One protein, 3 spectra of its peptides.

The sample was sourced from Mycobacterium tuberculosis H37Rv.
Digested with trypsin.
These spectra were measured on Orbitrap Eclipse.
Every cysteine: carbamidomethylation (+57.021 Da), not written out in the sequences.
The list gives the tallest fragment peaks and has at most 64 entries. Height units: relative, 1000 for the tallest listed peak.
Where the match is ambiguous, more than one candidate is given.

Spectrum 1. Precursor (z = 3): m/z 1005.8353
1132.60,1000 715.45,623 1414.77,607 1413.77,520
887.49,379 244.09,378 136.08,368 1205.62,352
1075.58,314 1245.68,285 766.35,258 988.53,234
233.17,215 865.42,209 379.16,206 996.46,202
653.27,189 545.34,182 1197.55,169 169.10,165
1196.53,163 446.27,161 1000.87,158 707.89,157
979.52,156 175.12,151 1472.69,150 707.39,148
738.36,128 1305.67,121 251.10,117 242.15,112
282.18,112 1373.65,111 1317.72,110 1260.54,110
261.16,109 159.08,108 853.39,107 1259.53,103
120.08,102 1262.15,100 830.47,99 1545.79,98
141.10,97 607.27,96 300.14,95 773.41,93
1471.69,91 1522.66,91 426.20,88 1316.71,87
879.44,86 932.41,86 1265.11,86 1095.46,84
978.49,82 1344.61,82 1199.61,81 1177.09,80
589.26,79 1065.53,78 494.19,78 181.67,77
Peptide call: AGDYSLGGEQSGHIVMPALGSTGDGIVTGLR
Confidence: 0.99
Fragment matches: y1 = 175.12, y4 = 446.27, y5 = 545.34, y7 = 715.45, y8 = 830.47, y9 = 887.49, y10 = 988.53, y11 = 1075.58, y12 = 1132.60, y13 = 1245.68, y14 = 1316.71, y15 = 1413.77, y15(2+) = 707.39, b3 = 244.09, b5 = 494.19, b6 = 607.27, b13 = 1259.53, b15 = 1471.69, b6-H2O = 589.26, int PA-CO = 141.10, int PA = 169.10, int ALG = 242.15, int YS = 251.10, int PAL = 282.18, int MPA = 300.14, Imm-Y = 136.08, y15(2+) M+1 = 707.89, y14 M+1 = 1317.72, y15 M+1 = 1414.77, b15 M+1 = 1472.69

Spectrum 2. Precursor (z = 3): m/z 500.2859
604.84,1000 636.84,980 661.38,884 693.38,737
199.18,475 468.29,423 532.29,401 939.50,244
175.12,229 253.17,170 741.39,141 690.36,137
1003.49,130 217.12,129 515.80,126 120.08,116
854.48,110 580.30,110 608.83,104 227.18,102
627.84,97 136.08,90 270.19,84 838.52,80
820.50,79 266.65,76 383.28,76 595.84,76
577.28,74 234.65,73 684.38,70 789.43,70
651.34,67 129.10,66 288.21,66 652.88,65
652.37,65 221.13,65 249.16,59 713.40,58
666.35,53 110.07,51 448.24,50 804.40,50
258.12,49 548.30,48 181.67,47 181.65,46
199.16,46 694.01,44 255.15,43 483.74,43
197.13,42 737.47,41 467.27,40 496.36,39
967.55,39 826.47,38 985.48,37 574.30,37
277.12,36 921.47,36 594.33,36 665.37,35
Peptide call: ILLRPSGTEPM(ox)IR
Confidence: 0.99
Fragment matches: y1 = 175.12, y2 = 288.21, y4 = 532.29, y4(2+) = 266.65, y9 = 1003.49, y10(2+) = 580.30, y11(2+) = 636.84, y12(2+) = 693.38, b2 = 227.18, b4 = 496.36, b7 = 737.47, b8 = 838.52, b9 = 967.55, y2-H2O = 270.19, y4-CH4SO = 468.29, y4-CH4SO(2+) = 234.65, y9-CH4SO = 939.50, y9-H2O = 985.48, y10-CH4SO(2+) = 548.30, y11-CH4SO(2+) = 604.84, y11-H2O(2+) = 627.84, y12-CH4SO(2+) = 661.38, y12-H2O(2+) = 684.38, b8-H2O = 820.50, a2 = 199.18, int LLR = 383.28

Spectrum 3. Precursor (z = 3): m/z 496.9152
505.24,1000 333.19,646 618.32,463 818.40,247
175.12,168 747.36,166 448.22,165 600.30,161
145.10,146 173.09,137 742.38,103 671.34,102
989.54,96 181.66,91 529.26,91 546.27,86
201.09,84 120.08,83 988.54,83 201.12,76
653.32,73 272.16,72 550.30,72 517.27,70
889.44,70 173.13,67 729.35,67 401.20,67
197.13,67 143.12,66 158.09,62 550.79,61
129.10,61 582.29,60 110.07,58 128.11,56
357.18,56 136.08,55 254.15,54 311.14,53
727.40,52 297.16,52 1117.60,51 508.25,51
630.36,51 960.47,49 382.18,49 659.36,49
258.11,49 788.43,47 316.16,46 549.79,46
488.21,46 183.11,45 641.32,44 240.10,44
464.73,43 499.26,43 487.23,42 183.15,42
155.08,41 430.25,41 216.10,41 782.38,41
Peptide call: TAVEQAAAELGDTGR
Confidence: 0.99
Fragment matches: y1 = 175.12, y3 = 333.19, y4 = 448.22, y5 = 505.24, y6 = 618.32, y7 = 747.36, y8 = 818.40, y9 = 889.44, y10 = 960.47, b2 = 173.09, b3 = 272.16, b4 = 401.20, b5 = 529.26, b6 = 600.30, b7 = 671.34, b8 = 742.38, y1-NH3 = 158.09, y3-NH3 = 316.16, y4-NH3(2+) = 216.10, y5-H2O = 487.23, y5-NH3 = 488.21, y7-H2O = 729.35, b2-H2O = 155.08, b3-H2O = 254.15, b6-H2O = 582.29, b7-H2O = 653.32, a2 = 145.10, int AE = 201.09, int EQ-H2O = 240.10, int EQ = 258.11, int VEQ = 357.18

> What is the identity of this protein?
Phosphoglucosamine mutase (glmM, P9WN41).

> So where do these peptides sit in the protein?
AGDYSLGGEQSGHIVMPALGSTGDGIVTGLR (320-350), TAVEQAAAELGDTGR (395-409), ILLRPSGTEPMIR (410-422).

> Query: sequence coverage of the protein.
Of the 448 residues in the protein, the peptides cover 59, or 13%.